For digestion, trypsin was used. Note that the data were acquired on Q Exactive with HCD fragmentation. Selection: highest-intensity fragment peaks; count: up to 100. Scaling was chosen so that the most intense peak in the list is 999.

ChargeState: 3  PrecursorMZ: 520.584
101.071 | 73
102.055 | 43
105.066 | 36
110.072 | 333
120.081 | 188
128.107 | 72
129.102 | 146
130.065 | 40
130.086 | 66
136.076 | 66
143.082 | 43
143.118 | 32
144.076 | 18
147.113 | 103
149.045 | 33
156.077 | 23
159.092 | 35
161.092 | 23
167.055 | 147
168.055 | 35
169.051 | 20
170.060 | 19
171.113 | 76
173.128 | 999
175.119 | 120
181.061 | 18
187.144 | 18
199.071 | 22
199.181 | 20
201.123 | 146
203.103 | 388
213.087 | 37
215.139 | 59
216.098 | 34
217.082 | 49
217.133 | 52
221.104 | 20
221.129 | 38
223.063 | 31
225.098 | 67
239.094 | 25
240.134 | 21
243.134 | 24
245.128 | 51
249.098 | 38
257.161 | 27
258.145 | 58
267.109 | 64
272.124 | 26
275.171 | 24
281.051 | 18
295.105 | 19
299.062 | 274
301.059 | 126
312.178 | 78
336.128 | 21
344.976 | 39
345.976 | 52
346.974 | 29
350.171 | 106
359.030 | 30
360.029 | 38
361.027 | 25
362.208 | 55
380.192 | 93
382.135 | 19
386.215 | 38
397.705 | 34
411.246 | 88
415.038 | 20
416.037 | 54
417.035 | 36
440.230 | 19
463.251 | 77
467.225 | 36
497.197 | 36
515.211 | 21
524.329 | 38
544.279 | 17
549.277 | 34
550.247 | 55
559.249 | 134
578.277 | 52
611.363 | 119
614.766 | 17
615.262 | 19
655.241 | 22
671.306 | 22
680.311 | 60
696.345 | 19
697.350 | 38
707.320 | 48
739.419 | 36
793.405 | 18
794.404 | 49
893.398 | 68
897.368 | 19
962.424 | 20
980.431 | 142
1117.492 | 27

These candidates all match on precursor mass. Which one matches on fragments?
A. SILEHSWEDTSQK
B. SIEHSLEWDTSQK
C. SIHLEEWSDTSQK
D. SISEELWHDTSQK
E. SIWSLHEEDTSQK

A - SILEHSWEDTSQK. Ion matches (b and y): 12 for A, 10 for B, 9 for C, 8 for D and 8 for E.

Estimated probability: 99%
Fragment assignments:
101.071  Imm-Q
102.055  Imm-E
110.072  Imm-H
129.102  y(1)-H2O
130.086  y(1)-NH3
147.113  y(1)
159.092  Imm-W
173.128  a(2)
201.123  b(2)
257.161  y(2)-H2O
258.145  y(2)-NH3
275.171  y(2)
362.208  y(3)
380.192  int LEH
463.251  y(4)
467.225  int LEHS
550.247  y(9)-H2O++
559.249  y(9)++
578.277  y(5)
614.766  y(10)-H2O++
615.262  y(10)-NH3++
671.306  y(11)-H2O++
680.311  y(11)++
707.320  y(6)
893.398  y(7)
962.424  y(8)-H2O
980.431  y(8)
1117.492  y(9)